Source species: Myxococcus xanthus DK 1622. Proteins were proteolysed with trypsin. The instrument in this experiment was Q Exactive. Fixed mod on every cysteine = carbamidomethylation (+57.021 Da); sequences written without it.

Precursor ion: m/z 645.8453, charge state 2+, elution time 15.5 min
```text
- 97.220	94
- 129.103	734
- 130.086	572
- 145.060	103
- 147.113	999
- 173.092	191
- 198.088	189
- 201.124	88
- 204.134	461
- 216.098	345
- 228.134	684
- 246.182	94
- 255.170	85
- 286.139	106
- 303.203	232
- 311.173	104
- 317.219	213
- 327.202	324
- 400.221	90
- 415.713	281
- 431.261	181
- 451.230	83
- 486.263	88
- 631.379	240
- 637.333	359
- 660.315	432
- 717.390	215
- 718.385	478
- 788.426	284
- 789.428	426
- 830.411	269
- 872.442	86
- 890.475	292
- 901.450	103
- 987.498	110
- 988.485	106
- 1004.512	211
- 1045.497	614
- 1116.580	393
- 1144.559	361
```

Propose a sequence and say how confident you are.
RYPAGDLGASGVK
Posterior probability: 99%

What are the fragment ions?
| m/z | ion |
|---|---|
| 129.103 | y_1-H2O |
| 130.086 | y_1-NH3 |
| 145.060 | int SG |
| 147.113 | y_1 |
| 198.088 | int GAS-H2O |
| 216.098 | int GAS |
| 246.182 | y_2 |
| 303.203 | y_3 |
| 415.713 | b_8++ |
| 451.230 | b_9++ |
| 486.263 | y_11++ |
| 631.379 | y_7 |
| 637.333 | p-NH3++ |
| 660.315 | b_6 |
| 830.411 | b_8 |
| 901.450 | b_9 |
| 988.485 | b_10 |
| 1045.497 | b_11 |
| 1116.580 | y_12-H2O |
| 1144.559 | b_12 |
Apparently also in the isolation window: GDLNTAANTNLGK, charge 2, m/z 644.83; its peaks: y_2 204.134, b_3 286.139, y_3 317.219, y_4 431.261, y_7 717.390, y_8 788.426